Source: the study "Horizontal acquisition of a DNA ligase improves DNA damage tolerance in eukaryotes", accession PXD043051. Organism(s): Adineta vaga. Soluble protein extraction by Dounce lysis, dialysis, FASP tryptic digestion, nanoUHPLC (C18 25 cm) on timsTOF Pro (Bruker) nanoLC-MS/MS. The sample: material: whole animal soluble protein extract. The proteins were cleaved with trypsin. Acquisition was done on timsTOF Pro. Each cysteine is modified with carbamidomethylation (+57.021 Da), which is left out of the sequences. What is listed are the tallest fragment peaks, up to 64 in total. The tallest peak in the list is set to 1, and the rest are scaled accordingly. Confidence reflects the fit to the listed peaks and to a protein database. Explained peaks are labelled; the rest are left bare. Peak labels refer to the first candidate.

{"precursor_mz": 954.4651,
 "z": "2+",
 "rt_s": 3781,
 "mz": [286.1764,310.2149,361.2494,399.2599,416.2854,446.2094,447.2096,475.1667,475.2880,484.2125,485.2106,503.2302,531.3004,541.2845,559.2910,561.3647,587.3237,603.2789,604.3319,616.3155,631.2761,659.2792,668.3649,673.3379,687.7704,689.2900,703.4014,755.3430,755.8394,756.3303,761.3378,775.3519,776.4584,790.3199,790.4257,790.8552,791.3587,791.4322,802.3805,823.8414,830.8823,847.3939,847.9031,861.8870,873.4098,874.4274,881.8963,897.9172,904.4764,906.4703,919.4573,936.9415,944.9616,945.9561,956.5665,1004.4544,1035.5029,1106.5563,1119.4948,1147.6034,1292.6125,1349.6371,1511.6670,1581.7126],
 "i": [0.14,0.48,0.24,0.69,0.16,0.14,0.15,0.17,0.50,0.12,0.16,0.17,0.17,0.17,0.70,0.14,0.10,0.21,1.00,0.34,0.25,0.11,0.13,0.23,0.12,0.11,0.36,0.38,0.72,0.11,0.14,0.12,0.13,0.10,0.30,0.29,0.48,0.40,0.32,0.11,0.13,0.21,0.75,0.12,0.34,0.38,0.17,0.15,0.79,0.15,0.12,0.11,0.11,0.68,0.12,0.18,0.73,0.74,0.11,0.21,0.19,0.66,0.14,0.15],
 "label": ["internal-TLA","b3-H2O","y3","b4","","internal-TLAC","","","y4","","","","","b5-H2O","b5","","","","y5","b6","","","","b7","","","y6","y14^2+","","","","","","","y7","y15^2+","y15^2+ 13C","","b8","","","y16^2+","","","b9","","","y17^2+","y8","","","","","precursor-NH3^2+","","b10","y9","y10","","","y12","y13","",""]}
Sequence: ITLACGGEAMNSVENLTK, 50% or LTLACGGEAMNSVENLTK, 50%
Mass alone cannot separate the I and L versions.